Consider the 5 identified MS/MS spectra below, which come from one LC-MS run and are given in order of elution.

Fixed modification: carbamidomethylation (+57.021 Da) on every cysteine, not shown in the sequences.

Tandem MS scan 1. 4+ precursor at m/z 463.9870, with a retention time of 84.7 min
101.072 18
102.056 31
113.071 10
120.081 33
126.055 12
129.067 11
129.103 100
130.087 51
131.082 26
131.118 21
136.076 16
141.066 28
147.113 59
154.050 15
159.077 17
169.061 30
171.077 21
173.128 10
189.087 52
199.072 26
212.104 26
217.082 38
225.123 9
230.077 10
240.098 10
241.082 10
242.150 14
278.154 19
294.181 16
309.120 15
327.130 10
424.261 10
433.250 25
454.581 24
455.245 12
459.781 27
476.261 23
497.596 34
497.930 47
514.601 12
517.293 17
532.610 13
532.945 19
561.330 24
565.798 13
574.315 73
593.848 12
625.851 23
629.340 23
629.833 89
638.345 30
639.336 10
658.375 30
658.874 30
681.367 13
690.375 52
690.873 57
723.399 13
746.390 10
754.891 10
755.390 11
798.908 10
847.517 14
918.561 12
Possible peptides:
- EGASEEEIRLSKM[+15.9949]VMK - 85%
- another sequence or form - 15%
Calculated mass: 1851.9070 Da; Precursor mass error: +6.4 ppm; Cleavages seen: 7 of 15; Taxon: Homo sapiens
Ion assignments: {"129.103": "y1-18", "147.113": "y1", "690.873": "y11^2 iso1", "690.375": "y11^2", "130.087": "y1-17", "102.056": "a1", "658.874": "y11-64^2 iso1", "658.375": "y11-64^2", "169.061": "b2-18", "561.330": "y9^2", "625.851": "y10^2", "278.154": "y2", "532.945": "y13^3 iso1", "159.077": "a2", "681.367": "y11-18^2", "532.610": "y13^3", "755.390": "y12^2 iso1", "240.098": "b3-18", "327.130": "b4-18", "754.891": "y12^2", "746.390": "y12-17^2"}

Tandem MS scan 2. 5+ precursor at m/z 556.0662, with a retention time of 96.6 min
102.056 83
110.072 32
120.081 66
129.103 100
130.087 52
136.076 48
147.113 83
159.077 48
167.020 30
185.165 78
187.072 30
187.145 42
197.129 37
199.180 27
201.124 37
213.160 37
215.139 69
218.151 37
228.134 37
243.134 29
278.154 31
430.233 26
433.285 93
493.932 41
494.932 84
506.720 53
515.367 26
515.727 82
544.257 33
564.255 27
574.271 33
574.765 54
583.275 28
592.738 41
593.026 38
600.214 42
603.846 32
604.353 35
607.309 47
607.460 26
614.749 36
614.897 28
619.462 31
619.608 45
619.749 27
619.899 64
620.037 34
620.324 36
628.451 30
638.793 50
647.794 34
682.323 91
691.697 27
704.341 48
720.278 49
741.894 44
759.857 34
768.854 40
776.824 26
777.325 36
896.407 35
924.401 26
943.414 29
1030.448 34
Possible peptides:
- VQEREN[+0.9840]GESPLELEQLDQHHEMK - 98%
Calculated mass: 2775.2770 Da; Precursor mass error: +6.3 ppm; Cleavages seen: 12 of 22; Taxon: Homo sapiens
Ion assignments: {"129.103": "y1-18", "147.113": "y1", "102.056": "imm. E", "515.727": "b9^2", "574.765": "y9-17^2", "506.720": "b9-18^2", "130.087": "y1-17", "638.793": "y10-18^2", "704.341": "y11^2", "768.854": "y12^2", "228.134": "b2", "647.794": "y10^2", "759.857": "y12-18^2", "1030.448": "b9", "574.271": "y9-18^2", "544.257": "y4", "110.072": "imm. H", "278.154": "y2", "943.414": "b8", "583.275": "y9^2", "564.255": "b10^2", "924.401": "y7"}

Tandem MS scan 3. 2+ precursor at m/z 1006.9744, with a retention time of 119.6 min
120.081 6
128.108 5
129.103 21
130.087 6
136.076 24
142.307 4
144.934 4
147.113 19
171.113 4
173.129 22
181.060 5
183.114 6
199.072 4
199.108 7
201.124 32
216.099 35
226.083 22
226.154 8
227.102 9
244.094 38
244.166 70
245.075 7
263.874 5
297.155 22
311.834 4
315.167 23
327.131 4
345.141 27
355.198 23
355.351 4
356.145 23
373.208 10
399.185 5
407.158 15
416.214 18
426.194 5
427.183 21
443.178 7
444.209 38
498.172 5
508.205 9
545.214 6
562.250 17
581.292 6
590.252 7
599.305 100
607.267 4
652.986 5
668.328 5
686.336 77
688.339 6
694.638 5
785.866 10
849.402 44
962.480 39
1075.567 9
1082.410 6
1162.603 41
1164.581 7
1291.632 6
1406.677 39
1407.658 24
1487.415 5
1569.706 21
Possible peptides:
- VTNEYN[+0.9840]ESLLYSPEEPK - 99%
Calculated mass: 2011.9262 Da; Precursor mass error: +4.0 ppm; Cleavages seen: 14 of 16; Taxon: Homo sapiens
Ion assignments: {"599.305": "y5", "686.336": "y6", "244.166": "y2", "849.402": "y7", "1162.603": "y10", "962.480": "y8", "1406.677": "y12", "244.094": "int NE", "444.209": "b4", "216.099": "int TN", "201.124": "b2", "345.141": "int TNE", "136.076": "imm. Y", "355.198": "y3-18", "356.145": "int PEE", "315.167": "b3", "297.155": "b3-18", "226.083": "int NE-18", "173.129": "a2", "427.183": "b4-17", "129.103": "y1-18", "147.113": "y1", "416.214": "a4", "407.158": "int NEY", "373.208": "y3", "1075.567": "y9", "508.205": "int TNEY", "227.102": "int PE", "226.154": "y2-18", "199.108": "int PE-28", "590.252": "b5-17", "443.178": "int SPEE", "245.075": "int N[+0.9840]E", "1291.632": "y11", "130.087": "y1-17", "581.292": "y5-18", "183.114": "b2-18", "668.328": "y6-18", "426.194": "b4-18", "327.131": "int TNE-18", "607.267": "b5"}

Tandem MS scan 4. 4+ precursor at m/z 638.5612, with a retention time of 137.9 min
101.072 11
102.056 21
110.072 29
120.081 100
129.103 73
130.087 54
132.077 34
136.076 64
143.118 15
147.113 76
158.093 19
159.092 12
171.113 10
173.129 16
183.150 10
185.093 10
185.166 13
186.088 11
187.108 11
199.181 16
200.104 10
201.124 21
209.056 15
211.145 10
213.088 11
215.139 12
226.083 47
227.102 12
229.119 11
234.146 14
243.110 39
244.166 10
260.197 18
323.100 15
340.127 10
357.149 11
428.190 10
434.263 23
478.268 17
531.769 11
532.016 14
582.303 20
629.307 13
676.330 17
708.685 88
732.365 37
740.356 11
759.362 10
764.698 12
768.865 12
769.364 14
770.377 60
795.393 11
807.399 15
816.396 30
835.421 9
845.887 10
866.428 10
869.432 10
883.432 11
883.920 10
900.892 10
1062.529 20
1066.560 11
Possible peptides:
- NQNAPDSRPEENFFSRLDSSLK - 90%
Calculated mass: 2550.2099 Da; Precursor mass error: +2.3 ppm; Cleavages seen: 7 of 21; Taxon: Homo sapiens
Ion assignments: {"120.081": "imm. F", "708.685": "y18^3", "147.113": "y1", "129.103": "y1-18", "770.377": "y20^3", "130.087": "y1-17", "226.083": "b2-17", "243.110": "b2", "732.365": "y19^3", "434.263": "y4", "201.124": "int SL", "102.056": "imm. E", "1062.529": "y18^2", "158.093": "int NA-28", "260.197": "y2", "676.330": "y17^3", "173.129": "int SL-28", "227.102": "int PE", "101.072": "imm. Q", "229.119": "int LD", "213.088": "int PD", "357.149": "b3", "186.088": "int NA", "185.093": "int PD-28", "340.127": "b3-17", "428.190": "b4"}

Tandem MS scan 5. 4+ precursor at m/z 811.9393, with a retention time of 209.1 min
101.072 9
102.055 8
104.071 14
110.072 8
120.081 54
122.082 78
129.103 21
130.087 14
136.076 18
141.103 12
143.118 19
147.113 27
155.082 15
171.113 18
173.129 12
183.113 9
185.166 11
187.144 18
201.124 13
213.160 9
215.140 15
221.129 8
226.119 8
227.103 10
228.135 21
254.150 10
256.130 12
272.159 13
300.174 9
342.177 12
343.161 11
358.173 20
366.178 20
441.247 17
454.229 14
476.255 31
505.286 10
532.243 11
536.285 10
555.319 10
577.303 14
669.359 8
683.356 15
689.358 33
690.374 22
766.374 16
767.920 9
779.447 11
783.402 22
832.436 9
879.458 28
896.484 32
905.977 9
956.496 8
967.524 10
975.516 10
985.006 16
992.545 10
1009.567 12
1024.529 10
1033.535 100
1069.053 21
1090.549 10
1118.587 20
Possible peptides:
- INNVIDNLIVAPGTFEVQIEEVRQVGSYK - 99%
Calculated mass: 3243.7139 Da; Precursor mass error: +4.4 ppm; Cleavages seen: 16 of 28; Taxon: Homo sapiens
Ion assignments: {"1033.535": "y18^2", "120.081": "imm. F", "689.358": "y18^3", "896.484": "b8", "879.458": "b8-17", "147.113": "y1", "783.402": "b7", "228.135": "b2", "129.103": "y1-18", "1069.053": "y19^2", "1118.587": "y20^2", "143.118": "int VA-28", "136.076": "imm. Y", "171.113": "int VA", "441.247": "b4", "985.006": "y17^2", "766.374": "b7-17", "155.082": "int PG", "130.087": "y1-17", "454.229": "y4", "256.130": "int PGT", "342.177": "b3", "1009.567": "b9", "185.166": "int VI-28", "532.243": "int PGTFE", "343.161": "int IDN", "992.545": "b9-17", "1024.529": "y18-18^2", "767.920": "y13^2", "905.977": "y15^2", "101.072": "imm. Q", "832.436": "y14^2", "213.160": "int VI", "226.119": "int APG", "669.359": "b6", "102.055": "imm. E", "956.496": "y16^2"}

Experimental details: Sample from Homo sapiens. The proteins had been digested by trypsin. Peptide fragmentation: HCD.